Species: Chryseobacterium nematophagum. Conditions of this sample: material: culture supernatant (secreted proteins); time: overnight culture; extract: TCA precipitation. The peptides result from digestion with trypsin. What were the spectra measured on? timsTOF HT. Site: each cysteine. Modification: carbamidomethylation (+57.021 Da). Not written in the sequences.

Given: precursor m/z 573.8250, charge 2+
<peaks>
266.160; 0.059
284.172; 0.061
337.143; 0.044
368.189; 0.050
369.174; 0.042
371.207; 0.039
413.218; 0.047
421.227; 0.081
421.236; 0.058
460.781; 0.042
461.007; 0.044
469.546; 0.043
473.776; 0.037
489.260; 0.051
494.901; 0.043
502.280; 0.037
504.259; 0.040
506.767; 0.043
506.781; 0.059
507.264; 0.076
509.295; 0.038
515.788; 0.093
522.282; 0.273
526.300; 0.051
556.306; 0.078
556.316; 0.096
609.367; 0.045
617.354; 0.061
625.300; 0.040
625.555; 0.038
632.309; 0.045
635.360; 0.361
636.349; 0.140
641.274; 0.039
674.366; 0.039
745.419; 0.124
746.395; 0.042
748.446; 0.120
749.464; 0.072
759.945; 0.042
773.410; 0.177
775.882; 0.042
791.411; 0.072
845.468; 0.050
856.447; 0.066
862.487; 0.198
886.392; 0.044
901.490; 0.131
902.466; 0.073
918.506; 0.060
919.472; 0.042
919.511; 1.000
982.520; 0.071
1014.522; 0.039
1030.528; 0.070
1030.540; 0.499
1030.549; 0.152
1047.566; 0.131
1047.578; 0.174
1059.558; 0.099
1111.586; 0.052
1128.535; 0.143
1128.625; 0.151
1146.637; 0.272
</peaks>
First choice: VQGNLLTHHK
Confidence: 0.99
PTMs: none | Elemental formula: C50H83N17O14 | Monoisotopic mass: 1145.6305 Da | Mass error: +4.3 ppm | Matched intensity: 51% | Species: Chryseobacterium nematophagum | Measured neutral mass: 1145.635 Da | Order not fixed by the main ion series: H9-K10
Annotation:
<peaks>
266.160; 0.059 = y2-H2O
284.172; 0.061 = y2
337.143; 0.044 = ?
368.189; 0.050 = ?
369.174; 0.042 = ?
371.207; 0.039 = ?
413.218; 0.047 = ?
421.227; 0.081 = y3
421.236; 0.058 = ?
460.781; 0.042 = ?
461.007; 0.044 = ?
469.546; 0.043 = ?
473.776; 0.037 = ?
489.260; 0.051 = ?
494.901; 0.043 = ?
502.280; 0.037 = ?
504.259; 0.040 = ?
506.767; 0.043 = ?
506.781; 0.059 = ?
507.264; 0.076 = ?
509.295; 0.038 = ?
515.788; 0.093 = ?
522.282; 0.273 = y4
526.300; 0.051 = ?
556.306; 0.078 = ?
556.316; 0.096 = ?
609.367; 0.045 = ?
617.354; 0.061 = y5-H2O
625.300; 0.040 = ?
625.555; 0.038 = ?
632.309; 0.045 = ?
635.360; 0.361 = y5
636.349; 0.140 = ?
641.274; 0.039 = ?
674.366; 0.039 = ?
745.419; 0.124 = ?
746.395; 0.042 = ?
748.446; 0.120 = y6
749.464; 0.072 = ?
759.945; 0.042 = ?
773.410; 0.177 = ?
775.882; 0.042 = ?
791.411; 0.072 = ?
845.468; 0.050 = b8-H2O
856.447; 0.066 = ?
862.487; 0.198 = y7
886.392; 0.044 = ?
901.490; 0.131 = y8-H2O
902.466; 0.073 = ?
918.506; 0.060 = ?
919.472; 0.042 = ?
919.511; 1.000 = y8
982.520; 0.071 = b9-H2O
1014.522; 0.039 = ?
1030.528; 0.070 = ?
1030.540; 0.499 = y9-NH3
1030.549; 0.152 = ?
1047.566; 0.131 = y9
1047.578; 0.174 = ?
1059.558; 0.099 = ?
1111.586; 0.052 = ?
1128.535; 0.143 = ?
1128.625; 0.151 = ?
1146.637; 0.272 = precursor
</peaks>